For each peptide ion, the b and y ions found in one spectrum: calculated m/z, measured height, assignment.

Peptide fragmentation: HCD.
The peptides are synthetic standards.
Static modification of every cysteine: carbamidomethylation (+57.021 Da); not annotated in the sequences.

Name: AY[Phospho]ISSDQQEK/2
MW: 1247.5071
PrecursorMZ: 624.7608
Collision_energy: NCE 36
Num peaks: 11
147.113 3 y1+
276.155 3 y2+
315.074 100 b2+
404.214 6 y3+
428.158 10 b3+
532.273 8 y4+
647.299 6 y5+
734.332 15 y6+
821.364 49 y7+
934.448 24 y8+
1177.477 2 y9+

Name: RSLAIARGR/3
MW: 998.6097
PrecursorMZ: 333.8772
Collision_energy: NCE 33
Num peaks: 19
175.119 26 y1+
194.624 2 y3++
230.143 5 y4++
232.140 28 y2+
244.140 14 b2+
286.685 4 y5++
322.204 19 y6++
357.224 49 b3+
378.746 24 y7++
384.746 3 b7++
413.256 7 b8++
422.262 80 y8++
428.262 100 b4+
459.279 6 y4+
541.346 14 b5+
572.363 4 y5+
612.383 5 b6+
643.400 7 y6+
843.516 2 y8+

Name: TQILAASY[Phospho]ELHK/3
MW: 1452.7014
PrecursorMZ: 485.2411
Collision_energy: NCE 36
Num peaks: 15
147.113 56 y1+
230.114 100 b2+
284.172 49 y2+
343.198 19 b3+
385.168 4 y5++
397.256 20 y3+
428.684 23 y6++
464.202 18 y7++
526.298 6 y4+
769.328 25 y5+
856.360 46 y6+
927.397 50 y7+
928.418 21 b8+
998.434 48 y8+
1111.518 13 y9+